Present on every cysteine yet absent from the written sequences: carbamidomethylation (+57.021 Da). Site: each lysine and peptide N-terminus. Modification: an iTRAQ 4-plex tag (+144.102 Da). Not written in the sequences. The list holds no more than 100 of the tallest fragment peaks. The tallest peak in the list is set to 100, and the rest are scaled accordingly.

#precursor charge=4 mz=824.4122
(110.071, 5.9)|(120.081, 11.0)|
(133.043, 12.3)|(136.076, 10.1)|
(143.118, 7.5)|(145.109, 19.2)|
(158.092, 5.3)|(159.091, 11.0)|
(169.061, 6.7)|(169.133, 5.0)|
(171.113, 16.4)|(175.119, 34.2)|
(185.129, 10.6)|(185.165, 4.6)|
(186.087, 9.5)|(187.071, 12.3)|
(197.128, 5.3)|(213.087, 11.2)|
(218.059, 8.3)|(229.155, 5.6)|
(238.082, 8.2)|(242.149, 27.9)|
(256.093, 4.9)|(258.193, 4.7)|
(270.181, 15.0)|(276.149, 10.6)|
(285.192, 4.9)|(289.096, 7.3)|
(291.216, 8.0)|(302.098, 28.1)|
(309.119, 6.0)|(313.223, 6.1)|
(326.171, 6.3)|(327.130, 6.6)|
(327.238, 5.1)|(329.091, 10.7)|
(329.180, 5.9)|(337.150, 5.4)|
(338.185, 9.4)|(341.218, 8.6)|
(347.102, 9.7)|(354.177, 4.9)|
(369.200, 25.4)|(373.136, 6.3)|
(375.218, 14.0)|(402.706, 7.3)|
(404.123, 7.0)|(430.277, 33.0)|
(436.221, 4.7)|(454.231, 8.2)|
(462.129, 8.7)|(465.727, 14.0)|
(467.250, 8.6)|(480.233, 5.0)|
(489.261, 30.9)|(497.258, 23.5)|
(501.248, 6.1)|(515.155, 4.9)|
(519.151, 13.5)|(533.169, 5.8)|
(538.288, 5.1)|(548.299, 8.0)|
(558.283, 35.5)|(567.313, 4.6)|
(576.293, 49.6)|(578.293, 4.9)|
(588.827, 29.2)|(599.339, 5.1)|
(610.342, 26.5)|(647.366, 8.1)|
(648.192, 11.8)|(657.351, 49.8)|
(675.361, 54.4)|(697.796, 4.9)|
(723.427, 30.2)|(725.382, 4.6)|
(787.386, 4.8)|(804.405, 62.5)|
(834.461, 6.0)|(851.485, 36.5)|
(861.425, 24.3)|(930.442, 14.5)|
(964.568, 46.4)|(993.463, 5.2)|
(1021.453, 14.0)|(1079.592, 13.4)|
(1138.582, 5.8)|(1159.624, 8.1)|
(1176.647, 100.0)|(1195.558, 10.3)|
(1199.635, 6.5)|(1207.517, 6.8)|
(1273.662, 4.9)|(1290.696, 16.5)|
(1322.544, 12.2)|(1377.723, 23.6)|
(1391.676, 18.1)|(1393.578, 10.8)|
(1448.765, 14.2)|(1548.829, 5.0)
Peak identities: 175.119 is y1; 369.200 is y3; 497.258 is y4; 610.342 is y5; 723.427 is y6; 851.485 is y7; 964.568 is y8; 1079.592 is y9; 1176.647 is y10; 588.827 is y10++; 1290.696 is y11; 1377.723 is y12; 1448.765 is y13; 276.149 is b1; 375.218 is b2; 489.261 is b3; 576.293 is b4; 675.361 is b5; 804.405 is b6; 861.425 is b7; 1021.453 is b8; 1207.517 is b10; 1322.544 is b11; 1393.578 is b12; 158.092 is y1-NH3; 480.233 is y4-NH3; 834.461 is y7-NH3; 1159.624 is y10-NH3; 1273.662 is y11-NH3; 558.283 is b4-H2O; 657.351 is b5-H2O; 548.299 is a4; 647.366 is a5; 993.463 is a8; 143.118 is internal GL-CO; 169.061 is internal EG-H2O; 171.113 is internal GL; 185.129 is internal AL; 186.087 is internal QG; 187.071 is internal EG; 213.087 is internal PD; 218.059 is internal GC; 242.149 is internal LQ; 270.181 is internal GLV; 289.096 is internal GCA; 302.098 is internal ADD; 326.171 is internal PDL; 327.130 is internal NPD; 329.091 is internal EGC-H2O; 341.218 is internal AGLV; 347.102 is internal EGC; 373.136 is internal ADDA; 404.123 is internal GCAD; 454.231 is internal PDLQ; 462.129 is internal CADD; 567.313 is internal PDLQL; 110.071 is imm H; 133.043 is imm C(cam); 145.109 is cleaved tag
Best hit: MVNSVEGCADDALAGLVASNPDLQLLQGHR
Assignment confidence: 0.99
Mods: only the fixed ones; Share of listed intensity explained: 77%; Cleavages seen: 23 of 29; Precursor neutral mass: 3293.620 Da

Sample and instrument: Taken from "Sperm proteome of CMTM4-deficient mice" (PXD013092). Biological source: Mus musculus. The sample: material: sperm; itraq mix: Cmtm4 knockout and wild type. Digestion was done with trypsin. MS/MS acquired on Q Exactive.